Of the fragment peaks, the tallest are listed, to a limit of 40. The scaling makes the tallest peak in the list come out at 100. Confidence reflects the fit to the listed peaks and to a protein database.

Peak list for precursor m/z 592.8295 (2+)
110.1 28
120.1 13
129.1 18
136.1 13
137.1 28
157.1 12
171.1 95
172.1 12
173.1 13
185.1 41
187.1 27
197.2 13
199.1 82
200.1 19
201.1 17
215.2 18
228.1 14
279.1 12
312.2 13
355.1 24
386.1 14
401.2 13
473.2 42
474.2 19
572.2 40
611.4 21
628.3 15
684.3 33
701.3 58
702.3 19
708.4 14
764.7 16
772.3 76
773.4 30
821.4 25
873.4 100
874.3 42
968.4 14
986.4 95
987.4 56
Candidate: VVLTAEVSGGSR(+10)
Conf.: confident, 99%
PTMs: a heavy SILAC label on R12; Molecular formula: C43[13C]6H87N11[15N]4O18; Mass error: +0.7 ppm; Cleavages seen: 8 of 11; Taxon: Homo sapiens; Measured neutral mass: 1183.644 Da; Order not shown by the fragments: G9-S11
Fragment matches: 171.1 a2 | 185.1 y1 | 199.1 b2 | 312.2 b3 | 386.1 y4 | 473.2 y5 | 572.2 y6 | 701.3 y7 | 702.3 y7 isotope | 772.3 y8 | 773.4 y8 isotope | 873.4 y9 | 874.3 y9 isotope | 968.4 y10-H2O | 986.4 y10 | 987.4 y10 isotope

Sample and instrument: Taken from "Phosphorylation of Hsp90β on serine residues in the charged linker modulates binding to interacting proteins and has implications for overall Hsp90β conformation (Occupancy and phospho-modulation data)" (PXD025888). Biological source: Homo sapiens. Run on Orbitrap Fusion. Low-resolution MS/MS; allow 0.5 m/z on fragment masses.